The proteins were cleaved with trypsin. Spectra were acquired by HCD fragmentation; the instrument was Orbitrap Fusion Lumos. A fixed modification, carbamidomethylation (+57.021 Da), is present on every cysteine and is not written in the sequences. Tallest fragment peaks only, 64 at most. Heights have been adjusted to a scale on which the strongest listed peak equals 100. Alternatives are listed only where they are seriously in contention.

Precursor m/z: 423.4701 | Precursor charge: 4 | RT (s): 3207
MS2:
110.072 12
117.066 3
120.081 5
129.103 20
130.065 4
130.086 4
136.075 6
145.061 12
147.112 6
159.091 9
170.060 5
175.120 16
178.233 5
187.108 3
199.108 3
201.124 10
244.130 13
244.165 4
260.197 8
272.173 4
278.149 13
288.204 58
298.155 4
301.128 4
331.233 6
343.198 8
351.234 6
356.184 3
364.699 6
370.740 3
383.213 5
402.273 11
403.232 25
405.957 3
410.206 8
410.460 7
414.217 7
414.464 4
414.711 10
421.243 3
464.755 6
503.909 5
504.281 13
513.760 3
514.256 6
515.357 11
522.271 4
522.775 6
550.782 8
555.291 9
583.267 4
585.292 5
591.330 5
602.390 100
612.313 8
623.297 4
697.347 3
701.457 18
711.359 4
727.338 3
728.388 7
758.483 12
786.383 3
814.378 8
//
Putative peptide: KWIYHLSDGSTDLR
Assignment confidence: 99%
Calculated monoisotopic mass: 1689.8475 Da
Precursor error: +2.3 ppm
Share of listed intensity explained: 37%
Neutral mass: 1689.851 Da
Order not shown by the fragments: K1-Y4
Peak identities:
y1: 175.120
y2: 288.204
y3: 403.232
y4: 504.281
b4: 591.330
b5: 728.388
b5++: 364.699
b6++: 421.243
b7++: 464.755
b8++: 522.271
b9++: 550.782
y4-NH3++: 244.130
y11-H2O++: 623.297
b2-NH3: 298.155
b5-NH3: 711.359
b5-NH3++: 356.184
b8-NH3++: 513.760
b10-H2O++: 585.292
IYH internal: 414.217
immonium H: 110.072
immonium Y: 136.075
immonium W: 159.091
Likely interfering peptide: SGVSLAALK (2+), giving b2 145.061, y1 147.112, y2 260.197, y3 331.233, y4 402.273, y5 515.357, y6 602.390, y7 701.457, y8 758.483